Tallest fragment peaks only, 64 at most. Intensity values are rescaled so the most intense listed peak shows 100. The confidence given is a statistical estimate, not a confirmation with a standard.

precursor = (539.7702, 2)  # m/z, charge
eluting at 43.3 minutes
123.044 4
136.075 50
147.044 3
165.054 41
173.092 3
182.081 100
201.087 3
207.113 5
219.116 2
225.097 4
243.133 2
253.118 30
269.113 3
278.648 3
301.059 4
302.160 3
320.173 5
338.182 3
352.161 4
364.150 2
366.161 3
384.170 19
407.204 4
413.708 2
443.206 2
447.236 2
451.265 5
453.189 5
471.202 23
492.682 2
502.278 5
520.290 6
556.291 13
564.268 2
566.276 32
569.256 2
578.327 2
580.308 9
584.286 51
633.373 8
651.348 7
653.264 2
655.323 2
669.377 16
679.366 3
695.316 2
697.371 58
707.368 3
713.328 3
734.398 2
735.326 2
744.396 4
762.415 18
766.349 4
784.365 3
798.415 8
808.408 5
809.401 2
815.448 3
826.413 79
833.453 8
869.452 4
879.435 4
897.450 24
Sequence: M[+15.9949]VHSLIEAY
Estimated confidence: 99%
Modified residues: oxidation on M1
Molecular formula: C48H75N11O15S
Calculated monoisotopic mass: 1077.5165 Da
Mass error: +8.7 ppm
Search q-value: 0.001
Protein match: Histone deacetylase 8 (HDAC8, Q9BY41)
Organism: Homo sapiens
Neutral mass: 1077.526 Da
Order not shown by the fragments: M1-H3
Peaks accounted for:
123.044 4 unassigned
136.075 50 imm(Y)
147.044 3 unassigned
165.054 41 unassigned
173.092 3 internal-EA-CO
182.081 100 y1
201.087 3 internal-EA
207.113 5 unassigned
219.116 2 a2
225.097 4 internal-HS
243.133 2 internal-IE
253.118 30 y2
269.113 3 unassigned
278.648 3 unassigned
301.059 4 unassigned
302.160 3 unassigned
320.173 5 b3-CH4SO
338.182 3 internal-HSL
352.161 4 unassigned
364.150 2 y3-H2O
366.161 3 b3-H2O
384.170 19 b3
407.204 4 b4-CH4SO
413.708 2 b7 2+
443.206 2 a4
447.236 2 unassigned
451.265 5 internal-HSLI
453.189 5 b4-H2O
471.202 23 b4
492.682 2 unassigned
502.278 5 unassigned
520.290 6 b5-CH4SO
556.291 13 a5
564.268 2 unassigned
566.276 32 b5-H2O
569.256 2 unassigned
578.327 2 unassigned
580.308 9 unassigned
584.286 51 b5
633.373 8 b6-CH4SO
651.348 7 unassigned
653.264 2 unassigned
655.323 2 unassigned
669.377 16 a6
679.366 3 b6-H2O
695.316 2 unassigned
697.371 58 b6
707.368 3 unassigned
713.328 3 unassigned
734.398 2 unassigned
735.326 2 unassigned
744.396 4 unassigned
762.415 18 b7-CH4SO
766.349 4 unassigned
784.365 3 unassigned
798.415 8 a7
808.408 5 b7-H2O
809.401 2 unassigned
815.448 3 unassigned
826.413 79 b7
833.453 8 b8-CH4SO
869.452 4 a8
879.435 4 b8-H2O
897.450 24 b8

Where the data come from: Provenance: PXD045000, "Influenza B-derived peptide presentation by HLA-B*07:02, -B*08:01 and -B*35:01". Source species: Homo sapiens. Prep note: protease digestion skipped. Spectrometer: Q Exactive.